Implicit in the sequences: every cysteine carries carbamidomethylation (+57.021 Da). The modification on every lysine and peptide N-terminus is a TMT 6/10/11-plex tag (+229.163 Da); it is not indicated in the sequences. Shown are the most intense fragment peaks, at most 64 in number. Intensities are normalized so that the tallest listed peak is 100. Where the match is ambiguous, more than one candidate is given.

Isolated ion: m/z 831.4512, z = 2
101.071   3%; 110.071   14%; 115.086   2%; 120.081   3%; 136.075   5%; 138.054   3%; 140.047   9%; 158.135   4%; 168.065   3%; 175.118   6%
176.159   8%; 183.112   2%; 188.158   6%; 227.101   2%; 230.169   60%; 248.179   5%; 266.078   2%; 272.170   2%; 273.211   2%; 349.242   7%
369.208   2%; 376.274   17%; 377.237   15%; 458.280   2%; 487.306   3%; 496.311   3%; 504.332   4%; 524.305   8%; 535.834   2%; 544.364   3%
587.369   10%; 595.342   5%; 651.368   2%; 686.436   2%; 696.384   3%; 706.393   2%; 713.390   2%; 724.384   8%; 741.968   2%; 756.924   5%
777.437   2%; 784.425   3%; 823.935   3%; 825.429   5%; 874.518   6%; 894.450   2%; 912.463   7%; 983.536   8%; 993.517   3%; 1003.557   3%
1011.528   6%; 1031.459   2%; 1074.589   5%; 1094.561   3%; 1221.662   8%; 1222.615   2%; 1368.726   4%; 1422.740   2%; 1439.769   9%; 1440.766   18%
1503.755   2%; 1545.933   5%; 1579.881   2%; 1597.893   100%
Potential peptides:
* FFAETSVM(+15.99)QK	99%
Mass error: -1.3 ppm
Intensity explained: 46%
Cleavages seen: 9 of 9
Protein's organism: Nematostella vectensis
Observed mass: 1660.888 Da
Labelled peaks: y1 = 376.274; y2 = 504.332; y3 = 651.368; b1 = 377.237; b2 = 524.305; b3 = 595.342; b4 = 724.384; b5 = 825.429; b6 = 912.463; b7 = 1011.528; y2-17 = 487.306; y3-64 = 587.369; y4-64 = 686.436; y6-64 = 874.518; y7-64 = 1003.557; y8-64 = 1074.589; y9-64 = 1221.662; b6-18 = 894.450; b7-18 = 993.517; b8-64 = 1094.561; a1 = 349.242; a2 = 496.311; a4 = 696.384; a7 = 983.536; imm(Q) = 101.071; imm(F) = 120.081; tag ion = 230.169

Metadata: Sample source (organism): Nematostella vectensis. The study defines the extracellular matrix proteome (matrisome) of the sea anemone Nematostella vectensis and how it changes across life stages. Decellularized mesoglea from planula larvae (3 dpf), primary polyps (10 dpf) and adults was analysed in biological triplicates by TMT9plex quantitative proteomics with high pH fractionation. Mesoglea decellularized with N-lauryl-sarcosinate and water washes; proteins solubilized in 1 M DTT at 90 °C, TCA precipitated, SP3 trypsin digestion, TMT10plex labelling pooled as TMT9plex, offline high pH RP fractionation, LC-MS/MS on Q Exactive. Conditions of this sample: material: decellularized mesoglea (extracellular matrix). Protease used: trypsin. The instrument used was Q Exactive.